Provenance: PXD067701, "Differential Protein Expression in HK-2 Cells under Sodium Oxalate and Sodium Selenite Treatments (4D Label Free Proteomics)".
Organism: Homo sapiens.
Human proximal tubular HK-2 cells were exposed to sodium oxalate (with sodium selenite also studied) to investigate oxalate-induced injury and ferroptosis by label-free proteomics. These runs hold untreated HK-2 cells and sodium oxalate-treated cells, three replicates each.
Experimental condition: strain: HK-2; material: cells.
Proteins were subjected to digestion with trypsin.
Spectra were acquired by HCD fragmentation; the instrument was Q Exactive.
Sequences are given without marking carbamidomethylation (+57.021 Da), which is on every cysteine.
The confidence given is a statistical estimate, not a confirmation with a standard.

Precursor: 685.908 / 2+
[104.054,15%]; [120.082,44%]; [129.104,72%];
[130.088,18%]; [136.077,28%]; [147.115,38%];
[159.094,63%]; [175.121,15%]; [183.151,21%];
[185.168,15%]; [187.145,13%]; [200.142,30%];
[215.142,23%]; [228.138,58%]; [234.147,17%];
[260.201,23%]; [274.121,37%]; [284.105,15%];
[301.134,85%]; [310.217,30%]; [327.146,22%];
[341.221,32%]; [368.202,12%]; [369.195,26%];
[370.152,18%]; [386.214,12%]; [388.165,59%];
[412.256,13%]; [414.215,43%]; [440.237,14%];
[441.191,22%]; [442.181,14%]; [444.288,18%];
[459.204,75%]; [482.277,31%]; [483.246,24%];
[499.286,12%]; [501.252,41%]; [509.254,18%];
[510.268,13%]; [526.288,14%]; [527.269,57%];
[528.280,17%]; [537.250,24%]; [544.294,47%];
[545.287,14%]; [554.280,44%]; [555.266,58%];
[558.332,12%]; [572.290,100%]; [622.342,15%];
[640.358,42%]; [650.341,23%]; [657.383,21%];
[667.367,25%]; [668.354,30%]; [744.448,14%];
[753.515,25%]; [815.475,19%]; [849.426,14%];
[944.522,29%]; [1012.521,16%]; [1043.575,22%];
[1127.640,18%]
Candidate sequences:
  LTIVEASVNPISK | almost certain
PTMs: none | Intensity explained: 16% | Cleavages seen: 8 of 12 | From protein: Erbin (ERBIN, Q96RT1) | Location: 117-129 | Species: Homo sapiens | Peptide ends: one end was not made by the enzyme
Fragment ions: 129.104 -> y1-H2O+, 130.088 -> y1-NH3+, 147.115 -> y1+, 187.145 -> a2+, 215.142 -> b2+, 234.147 -> y2+, 310.217 -> b3-H2O+, 444.288 -> y4+, 558.332 -> y5+, 815.475 -> y8+, 944.522 -> y9+, 1043.575 -> y10+